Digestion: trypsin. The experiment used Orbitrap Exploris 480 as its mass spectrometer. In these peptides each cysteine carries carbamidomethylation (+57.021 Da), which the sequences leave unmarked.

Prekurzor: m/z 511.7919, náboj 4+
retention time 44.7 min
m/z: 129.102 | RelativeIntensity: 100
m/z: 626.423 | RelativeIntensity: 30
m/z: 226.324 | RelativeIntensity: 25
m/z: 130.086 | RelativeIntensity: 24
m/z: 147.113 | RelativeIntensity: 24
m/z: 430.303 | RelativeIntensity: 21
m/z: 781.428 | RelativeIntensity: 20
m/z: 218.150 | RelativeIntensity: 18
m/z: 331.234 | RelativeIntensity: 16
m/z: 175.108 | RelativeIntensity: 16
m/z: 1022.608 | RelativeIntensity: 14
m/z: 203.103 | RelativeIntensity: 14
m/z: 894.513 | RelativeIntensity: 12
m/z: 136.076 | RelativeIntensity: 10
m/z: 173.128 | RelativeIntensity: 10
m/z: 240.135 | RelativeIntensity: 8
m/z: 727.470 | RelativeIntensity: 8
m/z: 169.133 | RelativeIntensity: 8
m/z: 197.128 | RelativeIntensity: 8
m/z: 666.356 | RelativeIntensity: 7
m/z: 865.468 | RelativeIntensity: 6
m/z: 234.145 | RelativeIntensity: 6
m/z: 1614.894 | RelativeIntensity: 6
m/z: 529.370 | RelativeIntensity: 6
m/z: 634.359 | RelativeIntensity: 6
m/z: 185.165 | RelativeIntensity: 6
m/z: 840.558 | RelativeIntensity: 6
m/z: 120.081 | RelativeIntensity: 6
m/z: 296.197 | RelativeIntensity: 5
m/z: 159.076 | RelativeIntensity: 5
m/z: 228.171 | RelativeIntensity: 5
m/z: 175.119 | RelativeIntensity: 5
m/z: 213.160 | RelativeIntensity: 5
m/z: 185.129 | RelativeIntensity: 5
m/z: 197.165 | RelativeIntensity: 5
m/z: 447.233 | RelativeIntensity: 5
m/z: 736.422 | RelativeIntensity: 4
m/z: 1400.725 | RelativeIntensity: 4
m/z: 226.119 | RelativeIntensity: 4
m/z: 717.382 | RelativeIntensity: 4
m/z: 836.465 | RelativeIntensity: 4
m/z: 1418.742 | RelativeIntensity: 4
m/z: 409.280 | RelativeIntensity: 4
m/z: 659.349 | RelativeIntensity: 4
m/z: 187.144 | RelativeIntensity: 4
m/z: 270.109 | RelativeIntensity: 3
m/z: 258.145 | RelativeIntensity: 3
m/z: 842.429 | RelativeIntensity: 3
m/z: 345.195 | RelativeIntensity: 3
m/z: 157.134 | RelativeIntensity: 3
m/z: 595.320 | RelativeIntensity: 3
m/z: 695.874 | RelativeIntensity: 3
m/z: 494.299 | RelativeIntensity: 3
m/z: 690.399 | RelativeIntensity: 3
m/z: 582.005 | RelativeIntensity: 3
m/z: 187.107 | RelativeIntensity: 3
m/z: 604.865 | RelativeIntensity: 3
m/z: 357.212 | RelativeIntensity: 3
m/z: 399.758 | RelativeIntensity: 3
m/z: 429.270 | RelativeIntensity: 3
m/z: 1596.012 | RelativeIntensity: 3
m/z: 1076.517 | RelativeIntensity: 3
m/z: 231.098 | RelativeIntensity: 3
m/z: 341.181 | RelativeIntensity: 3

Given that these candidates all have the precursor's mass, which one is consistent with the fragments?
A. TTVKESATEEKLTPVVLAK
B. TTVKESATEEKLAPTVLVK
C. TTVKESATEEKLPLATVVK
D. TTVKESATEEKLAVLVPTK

Option: A; peptide: TTVKESATEEKLTPVVLAK.

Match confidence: 0.99
Peak identities: 129.10 -> y1-H2O; 130.09 -> y1-NH3; 147.11 -> y1; 175.11 -> a2; 203.10 -> b2; 218.15 -> y2; 296.20 -> internal-PVV; 331.23 -> y3; 357.21 -> internal-VKE; 409.28 -> internal-PVVL; 430.30 -> y4; 529.37 -> y5; 604.87 -> y11-H2O++; 626.42 -> y6; 659.35 -> b12++; 717.38 -> b7; 727.47 -> y7; 840.56 -> y8; 1076.52 -> b10; 1400.73 -> b13-H2O; 1418.74 -> b13; 1614.89 -> y15
Likely also present: KLFIGMVSK (2+), giving 234.15 -> y2; 634.36 -> y6; 690.40 -> b6; 781.43 -> y7; 894.51 -> y8